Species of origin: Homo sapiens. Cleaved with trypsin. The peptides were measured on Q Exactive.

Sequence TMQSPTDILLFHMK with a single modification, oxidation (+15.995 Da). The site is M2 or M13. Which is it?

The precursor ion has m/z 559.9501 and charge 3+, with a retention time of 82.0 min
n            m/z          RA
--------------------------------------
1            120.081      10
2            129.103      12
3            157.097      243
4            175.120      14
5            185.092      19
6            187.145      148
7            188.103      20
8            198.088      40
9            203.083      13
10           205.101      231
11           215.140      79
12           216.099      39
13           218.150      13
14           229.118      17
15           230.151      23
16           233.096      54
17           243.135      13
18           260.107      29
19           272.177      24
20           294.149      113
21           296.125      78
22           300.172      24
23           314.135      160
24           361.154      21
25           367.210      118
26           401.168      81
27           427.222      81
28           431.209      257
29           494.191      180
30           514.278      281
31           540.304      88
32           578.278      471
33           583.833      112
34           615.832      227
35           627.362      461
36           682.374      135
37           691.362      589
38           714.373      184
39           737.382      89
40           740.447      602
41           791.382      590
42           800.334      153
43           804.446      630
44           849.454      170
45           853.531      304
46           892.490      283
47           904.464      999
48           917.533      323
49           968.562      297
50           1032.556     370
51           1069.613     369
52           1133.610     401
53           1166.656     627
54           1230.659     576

The assignment to M13 agrees with y_5 at 691.362, y_6 at 804.446 and y_10 at 1230.659, while the assignment to M2 does not. M13 bears the modification, and the peptide is TMQSPTDILLFHM(+15.99)K.

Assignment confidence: 0.99
Ion assignments:
120.081,immonium F
129.103,y_1-H2O
205.101,a_2
230.151,y_2-CH4SO
233.096,b_2
294.149,y_2
296.125,int PTD-H2O
314.135,int PTD
361.154,b_3
367.210,y_3-CH4SO
401.168,int SPTD
427.222,int PTDI
431.209,y_3
514.278,y_4-CH4SO
540.304,int PTDIL
578.278,y_4
583.833,y_10-CH4SO^2
615.832,y_10^2
627.362,y_5-CH4SO
691.362,y_5
714.373,y_12-H2O^2
740.447,y_6-CH4SO
804.446,y_6
853.531,y_7-CH4SO
917.533,y_7
968.562,y_8-CH4SO
1032.556,y_8
1069.613,y_9-CH4SO
1133.610,y_9
1166.656,y_10-CH4SO
1230.659,y_10